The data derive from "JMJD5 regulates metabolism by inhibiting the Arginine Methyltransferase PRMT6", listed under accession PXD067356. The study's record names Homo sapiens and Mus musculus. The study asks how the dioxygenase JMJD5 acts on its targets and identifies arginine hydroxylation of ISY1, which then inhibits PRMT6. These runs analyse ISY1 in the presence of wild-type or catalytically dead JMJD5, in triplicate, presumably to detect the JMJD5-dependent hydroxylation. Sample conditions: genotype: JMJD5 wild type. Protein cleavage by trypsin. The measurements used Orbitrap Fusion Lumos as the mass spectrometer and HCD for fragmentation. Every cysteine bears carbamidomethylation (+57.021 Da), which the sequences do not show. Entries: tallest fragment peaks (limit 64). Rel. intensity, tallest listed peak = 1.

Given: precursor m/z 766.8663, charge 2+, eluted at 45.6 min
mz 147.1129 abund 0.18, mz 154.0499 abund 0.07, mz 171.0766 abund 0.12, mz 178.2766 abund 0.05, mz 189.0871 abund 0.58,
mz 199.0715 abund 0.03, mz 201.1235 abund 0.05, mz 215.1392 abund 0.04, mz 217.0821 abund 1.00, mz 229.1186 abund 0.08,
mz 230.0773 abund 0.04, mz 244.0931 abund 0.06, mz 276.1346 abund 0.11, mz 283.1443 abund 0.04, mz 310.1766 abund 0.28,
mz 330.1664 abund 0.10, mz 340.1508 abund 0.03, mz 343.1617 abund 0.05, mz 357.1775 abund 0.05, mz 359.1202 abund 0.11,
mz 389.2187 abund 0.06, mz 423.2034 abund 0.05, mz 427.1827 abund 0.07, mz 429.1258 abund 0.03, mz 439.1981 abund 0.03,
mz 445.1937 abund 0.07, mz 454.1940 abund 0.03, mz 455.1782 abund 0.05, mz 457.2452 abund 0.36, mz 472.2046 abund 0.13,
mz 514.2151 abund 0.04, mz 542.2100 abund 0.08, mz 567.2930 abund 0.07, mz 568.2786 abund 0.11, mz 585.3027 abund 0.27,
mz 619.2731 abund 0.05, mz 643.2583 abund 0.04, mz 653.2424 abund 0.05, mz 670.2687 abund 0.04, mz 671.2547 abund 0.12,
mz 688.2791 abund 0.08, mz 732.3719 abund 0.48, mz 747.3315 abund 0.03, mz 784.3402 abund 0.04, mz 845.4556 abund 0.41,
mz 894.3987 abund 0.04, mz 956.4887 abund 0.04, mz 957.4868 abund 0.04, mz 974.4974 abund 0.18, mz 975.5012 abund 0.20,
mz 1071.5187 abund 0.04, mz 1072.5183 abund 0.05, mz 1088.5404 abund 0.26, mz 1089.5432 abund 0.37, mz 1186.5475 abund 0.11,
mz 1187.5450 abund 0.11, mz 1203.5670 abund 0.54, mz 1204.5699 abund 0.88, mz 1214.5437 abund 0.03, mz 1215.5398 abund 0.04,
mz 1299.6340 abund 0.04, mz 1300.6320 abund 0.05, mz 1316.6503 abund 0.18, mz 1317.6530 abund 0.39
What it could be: {"SEIDNELFQFYK": "99%"}
Mods: none | Monoisotopic mass: 1531.7195 Da | Precursor mass error: -0.9 ppm | Share of listed intensity explained: 74% | Bonds covered: 10 of 11 | Protein: NEDD4-binding protein 2-like 2 (N4BP2L2, Q92802) | Neutral mass: 1531.718 Da
Fragment ions:
- 147.1129: y1
- 189.0871: a2
- 199.0715: b2-H2O
- 201.1235: internal-ID-CO
- 217.0821: b2
- 229.1186: internal-ID
- 230.0773: internal-DN
- 244.0931: internal-NE
- 276.1346: internal-FQ
- 310.1766: y2
- 330.1664: b3
- 343.1617: internal-IDN
- 357.1775: internal-NEL
- 359.1202: internal-DNE
- 389.2187: internal-LFQ
- 423.2034: internal-FQF
- 427.1827: b4-H2O
- 439.1981: internal-QFY
- 445.1937: b4
- 457.2452: y3
- 472.2046: internal-EIDN
- 542.2100: b5-NH3
- 567.2930: y4-H2O
- 568.2786: y4-NH3
- 585.3027: y4
- 670.2687: b6-H2O
- 671.2547: b6-NH3
- 688.2791: b6
- 732.3719: y5
- 784.3402: b7-NH3
- 845.4556: y6
- 956.4887: y7-H2O
- 957.4868: y7-H2O iso1
- 974.4974: y7
- 975.5012: y7 iso1
- 1071.5187: y8-NH3
- 1072.5183: y8-NH3 iso1
- 1088.5404: y8
- 1186.5475: y9-NH3
- 1187.5450: y9-NH3 iso1
- 1203.5670: y9
- 1299.6340: y10-NH3
- 1300.6320: y10-NH3 iso1
- 1316.6503: y10